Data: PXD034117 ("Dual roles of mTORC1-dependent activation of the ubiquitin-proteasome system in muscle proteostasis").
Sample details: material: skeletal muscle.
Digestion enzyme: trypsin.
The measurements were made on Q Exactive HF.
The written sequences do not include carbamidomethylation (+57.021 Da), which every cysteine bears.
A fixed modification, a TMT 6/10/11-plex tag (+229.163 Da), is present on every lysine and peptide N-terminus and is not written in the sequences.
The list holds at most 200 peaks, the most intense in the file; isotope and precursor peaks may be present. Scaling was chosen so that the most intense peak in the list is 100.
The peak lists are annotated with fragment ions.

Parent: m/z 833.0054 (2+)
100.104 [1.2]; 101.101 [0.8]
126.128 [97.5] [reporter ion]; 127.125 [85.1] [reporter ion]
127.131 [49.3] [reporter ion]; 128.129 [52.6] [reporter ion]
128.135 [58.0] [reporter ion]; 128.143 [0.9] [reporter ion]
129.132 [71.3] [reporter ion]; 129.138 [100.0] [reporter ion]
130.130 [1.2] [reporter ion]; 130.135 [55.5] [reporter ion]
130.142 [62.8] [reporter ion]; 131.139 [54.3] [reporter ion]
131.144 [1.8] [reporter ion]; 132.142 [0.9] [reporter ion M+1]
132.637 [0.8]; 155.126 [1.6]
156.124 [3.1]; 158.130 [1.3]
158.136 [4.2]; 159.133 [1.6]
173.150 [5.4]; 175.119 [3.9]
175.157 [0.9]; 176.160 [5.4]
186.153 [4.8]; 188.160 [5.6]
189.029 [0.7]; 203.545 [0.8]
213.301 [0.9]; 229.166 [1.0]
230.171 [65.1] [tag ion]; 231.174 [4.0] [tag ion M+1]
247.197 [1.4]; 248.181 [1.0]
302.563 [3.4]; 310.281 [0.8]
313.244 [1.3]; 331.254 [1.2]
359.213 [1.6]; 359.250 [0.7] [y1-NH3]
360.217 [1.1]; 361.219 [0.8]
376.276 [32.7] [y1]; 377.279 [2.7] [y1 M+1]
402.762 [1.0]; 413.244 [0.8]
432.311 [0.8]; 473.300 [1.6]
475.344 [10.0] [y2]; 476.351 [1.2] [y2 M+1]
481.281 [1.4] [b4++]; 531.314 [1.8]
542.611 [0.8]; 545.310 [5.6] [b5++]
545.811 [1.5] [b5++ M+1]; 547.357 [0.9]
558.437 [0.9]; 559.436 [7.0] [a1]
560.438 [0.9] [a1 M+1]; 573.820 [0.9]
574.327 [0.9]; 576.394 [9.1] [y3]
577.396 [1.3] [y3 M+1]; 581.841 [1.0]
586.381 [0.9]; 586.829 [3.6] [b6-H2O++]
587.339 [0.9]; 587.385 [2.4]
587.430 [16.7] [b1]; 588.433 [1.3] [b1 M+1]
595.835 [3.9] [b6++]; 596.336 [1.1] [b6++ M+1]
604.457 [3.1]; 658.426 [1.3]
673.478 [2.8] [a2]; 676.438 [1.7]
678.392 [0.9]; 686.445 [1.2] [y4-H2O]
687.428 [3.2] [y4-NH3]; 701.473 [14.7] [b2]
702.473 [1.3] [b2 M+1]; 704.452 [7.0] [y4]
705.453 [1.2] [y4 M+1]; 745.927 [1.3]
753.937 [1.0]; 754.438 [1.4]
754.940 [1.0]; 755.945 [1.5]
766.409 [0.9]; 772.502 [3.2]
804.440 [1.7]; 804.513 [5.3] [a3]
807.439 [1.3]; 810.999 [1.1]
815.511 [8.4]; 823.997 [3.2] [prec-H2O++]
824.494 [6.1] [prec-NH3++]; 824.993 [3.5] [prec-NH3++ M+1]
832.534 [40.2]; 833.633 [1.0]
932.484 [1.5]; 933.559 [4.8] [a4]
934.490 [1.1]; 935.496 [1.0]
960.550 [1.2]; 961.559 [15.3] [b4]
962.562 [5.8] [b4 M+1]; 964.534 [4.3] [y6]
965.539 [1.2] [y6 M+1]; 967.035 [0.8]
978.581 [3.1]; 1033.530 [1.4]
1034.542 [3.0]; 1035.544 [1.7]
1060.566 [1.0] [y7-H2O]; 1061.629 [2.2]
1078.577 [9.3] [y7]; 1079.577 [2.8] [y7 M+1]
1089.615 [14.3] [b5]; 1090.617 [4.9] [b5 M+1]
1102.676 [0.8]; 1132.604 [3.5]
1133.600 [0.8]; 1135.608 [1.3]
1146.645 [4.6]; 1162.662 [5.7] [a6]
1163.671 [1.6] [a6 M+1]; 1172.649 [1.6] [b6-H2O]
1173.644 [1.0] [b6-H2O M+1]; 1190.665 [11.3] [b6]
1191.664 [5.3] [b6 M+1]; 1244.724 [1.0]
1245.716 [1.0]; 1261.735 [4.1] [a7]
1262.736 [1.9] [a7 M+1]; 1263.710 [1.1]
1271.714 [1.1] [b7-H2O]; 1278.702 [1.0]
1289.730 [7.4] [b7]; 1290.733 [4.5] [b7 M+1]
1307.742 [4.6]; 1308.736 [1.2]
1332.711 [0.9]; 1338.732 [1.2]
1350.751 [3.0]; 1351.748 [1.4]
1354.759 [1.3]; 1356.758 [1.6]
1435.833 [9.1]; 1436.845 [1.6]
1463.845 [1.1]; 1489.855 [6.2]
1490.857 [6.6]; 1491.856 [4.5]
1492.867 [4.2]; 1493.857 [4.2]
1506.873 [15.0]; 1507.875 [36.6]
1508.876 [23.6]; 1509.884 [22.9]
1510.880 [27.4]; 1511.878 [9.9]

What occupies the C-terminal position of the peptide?
K (lysine).

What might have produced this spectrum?
  KNMEQTVK | 0.99

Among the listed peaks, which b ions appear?
b1, b2, b4, b5, b6 and b7.

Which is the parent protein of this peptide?
Myosin-2 (Myh2, G3UW82), residues 1791 to 1798 (other genes whose proteins hold it: 3).

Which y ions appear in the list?
y1, y2, y3, y4, y6 and y7.

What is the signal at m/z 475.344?
The peak at m/z 475.344 comes from y2, that is, the last 2 residues (VK), charge 1+.